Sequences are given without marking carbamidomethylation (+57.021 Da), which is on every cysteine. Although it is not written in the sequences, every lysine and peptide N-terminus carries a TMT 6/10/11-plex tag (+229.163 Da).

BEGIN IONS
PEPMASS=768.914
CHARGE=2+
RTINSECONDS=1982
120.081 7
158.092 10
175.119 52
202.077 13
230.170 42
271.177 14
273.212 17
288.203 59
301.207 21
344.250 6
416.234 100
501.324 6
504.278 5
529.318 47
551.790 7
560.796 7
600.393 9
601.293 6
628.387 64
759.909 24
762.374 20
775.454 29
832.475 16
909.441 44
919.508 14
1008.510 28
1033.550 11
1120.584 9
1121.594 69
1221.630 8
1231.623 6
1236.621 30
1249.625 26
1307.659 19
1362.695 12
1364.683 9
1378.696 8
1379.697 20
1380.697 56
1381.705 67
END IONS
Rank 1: ADLVFGSNSELR (99%)
Modifications: only the fixed ones
Elemental formula: C64[13C]4H110N17[15N]O22
Monoisotopic mass: 1535.8147 Da
Intensity explained: 78%
Bond coverage: 11 of 11
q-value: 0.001
Residues whose order the peaks leave open: none
Assignments: 175.119 y1, 288.203 y2, 504.278 y4, 762.374 y7, 909.441 y8, 1008.510 y9, 1121.594 y10, 1236.621 y11, 301.207 b1, 416.234 b2, 529.318 b3, 628.387 b4, 775.454 b5, 832.475 b6, 919.508 b7, 1033.550 b8, 1120.584 b9, 1249.625 b10, 158.092 y1-NH3, 271.177 y2-NH3, 601.293 y5-NH3, 1231.623 b10-H2O, 273.212 a1, 501.324 a3, 600.393 a4, 1221.630 a10, 759.909 p-H2O++, 120.081 imm F, 230.170 whole tag

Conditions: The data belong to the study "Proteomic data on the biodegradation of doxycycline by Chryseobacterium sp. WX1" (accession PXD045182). The sample derives from Chryseobacterium sp. P567. Sample details: strain: WX1; material: cells; time: 24 h; medium: doxycycline degradation medium. The protease used was trypsin. Peptides were fragmented with HCD and the spectra were recorded on Orbitrap Exploris 480.